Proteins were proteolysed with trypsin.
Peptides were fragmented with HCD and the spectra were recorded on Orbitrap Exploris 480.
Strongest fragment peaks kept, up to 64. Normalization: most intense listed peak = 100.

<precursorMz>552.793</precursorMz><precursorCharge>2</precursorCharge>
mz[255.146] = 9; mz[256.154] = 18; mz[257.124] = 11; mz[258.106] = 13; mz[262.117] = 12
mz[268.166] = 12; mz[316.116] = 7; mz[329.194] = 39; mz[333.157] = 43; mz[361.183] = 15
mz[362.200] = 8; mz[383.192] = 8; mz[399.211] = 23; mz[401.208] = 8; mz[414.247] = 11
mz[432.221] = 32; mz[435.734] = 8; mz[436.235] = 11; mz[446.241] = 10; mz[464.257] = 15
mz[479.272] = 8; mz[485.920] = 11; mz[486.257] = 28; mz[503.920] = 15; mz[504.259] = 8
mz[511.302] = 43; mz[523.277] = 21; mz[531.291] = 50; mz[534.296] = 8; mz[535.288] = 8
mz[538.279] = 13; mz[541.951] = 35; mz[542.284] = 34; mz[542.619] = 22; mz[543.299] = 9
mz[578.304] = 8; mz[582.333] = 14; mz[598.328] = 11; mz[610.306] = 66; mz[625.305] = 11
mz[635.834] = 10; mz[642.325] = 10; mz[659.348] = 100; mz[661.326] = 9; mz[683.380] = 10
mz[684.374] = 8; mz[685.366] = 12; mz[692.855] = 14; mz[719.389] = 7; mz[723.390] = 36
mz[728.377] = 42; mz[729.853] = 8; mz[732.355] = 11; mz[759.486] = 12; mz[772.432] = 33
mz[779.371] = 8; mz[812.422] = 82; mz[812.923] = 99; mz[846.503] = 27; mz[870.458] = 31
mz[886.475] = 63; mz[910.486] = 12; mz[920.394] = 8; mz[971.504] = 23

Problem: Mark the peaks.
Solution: y3 = 361.183, y4 = 432.221, y5 = 531.291, y6 = 659.348, y7 = 772.432, y8 = 886.475, b3 = 333.157, b4 = 446.241, y6-NH3 = 642.325, internal-AGE = 258.106

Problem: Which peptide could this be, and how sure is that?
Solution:
* AFNIQVAGER: near certain